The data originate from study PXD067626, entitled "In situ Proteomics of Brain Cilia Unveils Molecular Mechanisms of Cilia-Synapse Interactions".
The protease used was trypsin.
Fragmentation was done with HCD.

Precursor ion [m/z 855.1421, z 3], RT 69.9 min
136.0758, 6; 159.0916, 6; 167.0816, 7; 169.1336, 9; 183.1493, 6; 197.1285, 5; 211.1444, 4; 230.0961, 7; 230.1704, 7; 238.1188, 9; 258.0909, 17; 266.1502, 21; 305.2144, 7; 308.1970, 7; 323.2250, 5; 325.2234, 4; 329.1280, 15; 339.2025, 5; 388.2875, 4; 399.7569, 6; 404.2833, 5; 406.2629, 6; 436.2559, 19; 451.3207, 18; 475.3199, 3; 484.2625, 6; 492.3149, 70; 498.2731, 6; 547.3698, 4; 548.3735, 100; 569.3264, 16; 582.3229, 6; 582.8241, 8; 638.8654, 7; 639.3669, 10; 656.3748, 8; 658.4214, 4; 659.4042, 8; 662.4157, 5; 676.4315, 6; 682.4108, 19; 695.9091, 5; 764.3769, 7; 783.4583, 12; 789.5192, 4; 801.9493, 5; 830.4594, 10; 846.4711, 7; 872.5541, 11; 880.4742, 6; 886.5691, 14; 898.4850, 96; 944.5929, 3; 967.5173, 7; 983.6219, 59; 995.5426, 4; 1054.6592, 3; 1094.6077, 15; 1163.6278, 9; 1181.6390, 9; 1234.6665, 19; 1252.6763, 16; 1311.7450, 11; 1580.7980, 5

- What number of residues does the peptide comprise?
  18 residues in total.

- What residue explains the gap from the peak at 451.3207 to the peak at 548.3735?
  A gap of 97.0528 fits proline (P), residue mass 97.0528.

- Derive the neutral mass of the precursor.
  The neutral mass is 2562.404 Da, from (m/z − 1.00728) × 3.

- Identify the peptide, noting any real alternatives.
  [+304.2071]-TYITDPVSAPC[+57.0215]APPLQPK[+304.2071] (confidence 99%)

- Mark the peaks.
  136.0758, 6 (immonium Y); 159.0916, 6 (?); 167.0816, 7 (?); 169.1336, 9 (internal PV-CO); 183.1493, 6 (internal PL-CO); 197.1285, 5 (internal PV); 211.1444, 4 (internal PL); 230.0961, 7 (internal PC[+57.0215]-CO); 230.1704, 7 (?); 238.1188, 9 (?); 258.0909, 17 (internal PC[+57.0215]); 266.1502, 21 (internal APP); 305.2144, 7 (intact tag); 308.1970, 7 (internal PPL); 323.2250, 5 (?); 325.2234, 4 (?); 329.1280, 15 (internal APC[+57.0215]); 339.2025, 5 (internal PLQ); 388.2875, 4 (?); 399.7569, 6 (?); 404.2833, 5 (?); 406.2629, 6 (b1+); 436.2559, 19 (internal PPLQ); 451.3207, 18 (y1+); 475.3199, 3 (?); 484.2625, 6 (?); 492.3149, 70 (y6++); 498.2731, 6 (?); 547.3698, 4 (?); 548.3735, 100 (y2+); 569.3264, 16 (b2+); 582.3229, 6 (?); 582.8241, 8 (?); 638.8654, 7 (?); 639.3669, 10 (?); 656.3748, 8 (y9++); 658.4214, 4 (y3-H2O+); 659.4042, 8 (y3-NH3+); 662.4157, 5 (?); 676.4315, 6 (y3+); 682.4108, 19 (b3+); 695.9091, 5 (?); 764.3769, 7 (?); 783.4583, 12 (b4+); 789.5192, 4 (y4+); 801.9493, 5 (?); 830.4594, 10 (?); 846.4711, 7 (?); 872.5541, 11 (?); 880.4742, 6 (b5-H2O+); 886.5691, 14 (y5+); 898.4850, 96 (b5+); 944.5929, 3 (?); 967.5173, 7 (?); 983.6219, 59 (y6+); 995.5426, 4 (b6+); 1054.6592, 3 (y7+); 1094.6077, 15 (b7+); 1163.6278, 9 (b8-H2O+); 1181.6390, 9 (b8+); 1234.6665, 19 (b9-H2O+); 1252.6763, 16 (b9+); 1311.7450, 11 (y9+); 1580.7980, 5 (b12+)

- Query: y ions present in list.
  y1, y2, y3, y4, y5, y6, y7 and y9.

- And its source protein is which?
  Lipoma-preferred partner homolog (Lpp, Q8BFW7), residues 355 to 372.

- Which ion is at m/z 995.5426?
  The annotation at m/z 995.5426 is b6+, which stands for the first 6 residues (TYITDP), charge 1+.